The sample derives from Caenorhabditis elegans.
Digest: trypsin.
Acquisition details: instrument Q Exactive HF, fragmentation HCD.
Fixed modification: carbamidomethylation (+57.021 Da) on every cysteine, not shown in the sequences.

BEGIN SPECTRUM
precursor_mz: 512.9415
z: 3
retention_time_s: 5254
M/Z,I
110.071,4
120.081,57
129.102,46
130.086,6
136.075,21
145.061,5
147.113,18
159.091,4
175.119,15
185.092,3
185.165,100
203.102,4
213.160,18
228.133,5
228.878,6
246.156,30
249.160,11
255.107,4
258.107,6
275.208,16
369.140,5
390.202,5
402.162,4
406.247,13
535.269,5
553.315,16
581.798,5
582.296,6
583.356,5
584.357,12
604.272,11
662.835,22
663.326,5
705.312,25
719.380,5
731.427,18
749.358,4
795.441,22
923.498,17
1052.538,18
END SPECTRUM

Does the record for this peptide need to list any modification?
Negative.

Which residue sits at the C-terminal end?
The residue is lysine (K).

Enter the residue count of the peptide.
A total of 13 residues.

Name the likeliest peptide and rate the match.
VIGSQEQLEFMKK (0.99)

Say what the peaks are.
m/z 120.081: imm. F
m/z 129.102: y1-H2O
m/z 130.086: y1-NH3
m/z 145.061: GS internal
m/z 147.113: y1
m/z 185.165: a2
m/z 213.160: b2
m/z 258.107: QE internal
m/z 275.208: y2
m/z 390.202: LEF internal
m/z 402.162: GSQE internal
m/z 406.247: y3
m/z 553.315: y4
m/z 581.798: y9-H2O²⁺
m/z 582.296: y9-NH3²⁺
m/z 662.835: y11²⁺
m/z 719.380: y12²⁺
m/z 795.441: y6
m/z 923.498: y7
m/z 1052.538: y8

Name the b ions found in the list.
b2.

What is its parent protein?
Acetyl-CoA carboxylase (pod-2, H2L0M0), residues 1363 to 1375.